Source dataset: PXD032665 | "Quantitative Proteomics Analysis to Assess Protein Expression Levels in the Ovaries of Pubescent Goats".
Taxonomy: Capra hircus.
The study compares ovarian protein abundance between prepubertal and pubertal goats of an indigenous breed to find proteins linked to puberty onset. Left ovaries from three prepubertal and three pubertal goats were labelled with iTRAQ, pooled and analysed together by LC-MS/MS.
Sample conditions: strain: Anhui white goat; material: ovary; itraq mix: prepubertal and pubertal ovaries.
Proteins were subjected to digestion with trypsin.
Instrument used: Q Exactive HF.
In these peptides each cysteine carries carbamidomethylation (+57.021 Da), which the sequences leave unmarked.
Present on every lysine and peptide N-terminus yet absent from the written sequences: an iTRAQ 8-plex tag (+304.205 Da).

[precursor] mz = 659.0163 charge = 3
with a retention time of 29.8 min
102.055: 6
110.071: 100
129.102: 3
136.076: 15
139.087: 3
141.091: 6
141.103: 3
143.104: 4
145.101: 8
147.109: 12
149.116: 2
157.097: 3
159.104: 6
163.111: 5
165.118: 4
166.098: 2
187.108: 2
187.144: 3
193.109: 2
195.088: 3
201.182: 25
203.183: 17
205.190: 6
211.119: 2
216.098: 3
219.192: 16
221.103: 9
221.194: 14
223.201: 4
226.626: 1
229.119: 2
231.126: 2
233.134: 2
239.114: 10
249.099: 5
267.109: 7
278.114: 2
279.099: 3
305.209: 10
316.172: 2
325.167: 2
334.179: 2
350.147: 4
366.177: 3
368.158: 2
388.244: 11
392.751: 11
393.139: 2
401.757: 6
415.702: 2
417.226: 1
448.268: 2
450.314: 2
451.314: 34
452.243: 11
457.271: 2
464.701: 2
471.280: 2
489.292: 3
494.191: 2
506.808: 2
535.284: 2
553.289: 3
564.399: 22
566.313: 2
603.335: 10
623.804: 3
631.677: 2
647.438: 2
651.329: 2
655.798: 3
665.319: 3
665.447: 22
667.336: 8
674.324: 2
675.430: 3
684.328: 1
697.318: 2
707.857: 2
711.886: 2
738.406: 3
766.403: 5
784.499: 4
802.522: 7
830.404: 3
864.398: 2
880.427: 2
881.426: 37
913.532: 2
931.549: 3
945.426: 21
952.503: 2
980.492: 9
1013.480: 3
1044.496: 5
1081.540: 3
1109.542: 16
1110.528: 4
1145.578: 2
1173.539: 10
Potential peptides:
  M(+15.99)TNYDVEHTIK | 0.99
Elemental formula: C72[13C]14H139N21[15N]2O27S | Mass error: -3.6 ppm | Share of listed intensity explained: 65% | Backbone bonds with an ion: 10 of 10 | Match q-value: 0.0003 | Order not fixed by the main ion series: none
Labelled peaks: 102.06 (E immonium); 110.07 (H immonium); 136.08 (Y immonium); 211.12 (int. HT-CO); 216.10 (int. TN); 221.10 (int. HT-H2O); 229.12 (int. VE); 239.11 (int. HT); 249.10 (int. EH-H2O); 267.11 (int. EH); 278.11 (int. NY); 279.10 (int. YD); 305.21 (whole tag); 350.15 (int. EHT-H2O); 366.18 (int. VEH); 368.16 (int. EHT); 392.75 (y4-H2O^2); 393.14 (int. NYD); 401.76 (y4^2); 451.31 (y1); 452.24 (b1); 457.27 (y5-H2O^2); 489.29 (b2-CH4SO); 506.81 (y6-H2O^2); 535.28 (b2-H2O); 553.29 (b2); 564.40 (y2); 603.34 (b3-CH4SO); 647.44 (y3-H2O); 655.80 (b8^2); 665.45 (y3); 667.34 (b3); 697.32 (b9-H2O^2); 711.89 (y9^2); 766.40 (b4-CH4SO); 784.50 (y4-H2O); 830.40 (b4); 881.43 (b5-CH4SO); 913.53 (y5-H2O); 931.55 (y5); 945.43 (b5); 980.49 (b6-CH4SO); 1044.50 (b6); 1109.54 (b7-CH4SO); 1173.54 (b7)